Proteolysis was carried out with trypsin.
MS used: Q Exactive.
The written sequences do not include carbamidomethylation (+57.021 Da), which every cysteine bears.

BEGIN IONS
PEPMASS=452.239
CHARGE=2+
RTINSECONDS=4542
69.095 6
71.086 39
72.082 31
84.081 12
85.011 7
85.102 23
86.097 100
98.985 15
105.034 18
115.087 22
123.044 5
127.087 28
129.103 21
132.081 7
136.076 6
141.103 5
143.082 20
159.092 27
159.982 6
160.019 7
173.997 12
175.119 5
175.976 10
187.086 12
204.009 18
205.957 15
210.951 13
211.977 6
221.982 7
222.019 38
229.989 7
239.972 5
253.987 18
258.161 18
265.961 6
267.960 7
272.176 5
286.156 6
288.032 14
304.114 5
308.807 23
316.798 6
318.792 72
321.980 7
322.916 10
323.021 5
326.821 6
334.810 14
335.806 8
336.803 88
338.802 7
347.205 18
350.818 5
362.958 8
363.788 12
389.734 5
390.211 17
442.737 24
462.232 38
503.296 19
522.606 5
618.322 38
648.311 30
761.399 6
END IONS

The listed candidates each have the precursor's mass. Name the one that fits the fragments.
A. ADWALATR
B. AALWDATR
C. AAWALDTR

B: AALWDATR. b and y ions with a match: 2 for A, 6 for B and 3 for C.

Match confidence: 90%
Peak labels: immonium L/I (86.10), y(4) (462.23), y(5) (648.31), immonium W (159.09), a(2) (115.09), b(2) (143.08), y(3) (347.21), y(6) (761.40), y(1) (175.12)